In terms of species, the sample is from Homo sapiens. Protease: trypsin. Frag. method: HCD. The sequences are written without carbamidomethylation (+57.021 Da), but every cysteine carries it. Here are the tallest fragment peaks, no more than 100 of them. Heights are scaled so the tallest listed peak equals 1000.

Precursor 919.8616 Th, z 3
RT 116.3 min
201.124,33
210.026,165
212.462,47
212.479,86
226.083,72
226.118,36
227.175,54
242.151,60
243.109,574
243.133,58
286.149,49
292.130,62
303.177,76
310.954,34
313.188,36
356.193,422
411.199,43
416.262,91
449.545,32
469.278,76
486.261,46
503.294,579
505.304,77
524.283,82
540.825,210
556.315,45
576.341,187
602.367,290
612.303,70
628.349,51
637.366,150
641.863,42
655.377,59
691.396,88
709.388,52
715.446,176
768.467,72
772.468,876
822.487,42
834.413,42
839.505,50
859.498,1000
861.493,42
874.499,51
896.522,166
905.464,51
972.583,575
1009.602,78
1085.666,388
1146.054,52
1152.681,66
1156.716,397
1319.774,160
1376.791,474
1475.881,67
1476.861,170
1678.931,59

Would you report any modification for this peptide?
No.

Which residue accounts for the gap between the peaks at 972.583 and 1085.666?
Gap 113.083: leucine or isoleucine (L/I), residue mass 113.084.

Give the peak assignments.
  303.177 y2
  416.262 y3
  503.294 y4
  602.367 y5
  715.446 y6
  772.468 y7
  859.498 y8
  972.583 y9
  1085.666 y10
  1156.716 y11
  1319.774 y12
  1376.791 y13
  243.109 b2
  356.193 b3
  469.278 b4
  556.315 b5
  655.377 b6
  768.467 b7
  839.505 b8
  896.522 b9
  1009.602 b10
  286.149 y2-NH3
  486.261 y4-NH3
  226.083 b2-NH3
  637.366 b6-H2O
  201.124 int. LS
  227.175 int. IL
  242.151 int. QI
  292.130 int. GYA
  313.188 int. AGLA

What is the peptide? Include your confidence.
* NQILSVLAGLAAMVGYALLSGIVSIQR	99%

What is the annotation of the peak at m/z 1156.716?
The signal at m/z 1156.716 corresponds to y11, namely the last 11 residues (ALLSGIVSIQR), charge 1+.

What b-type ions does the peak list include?
b2, b3, b4, b5, b6, b7, b8, b9 and b10.

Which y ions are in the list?
y2, y3, y4, y5, y6, y7, y8, y9, y10, y11, y12 and y13.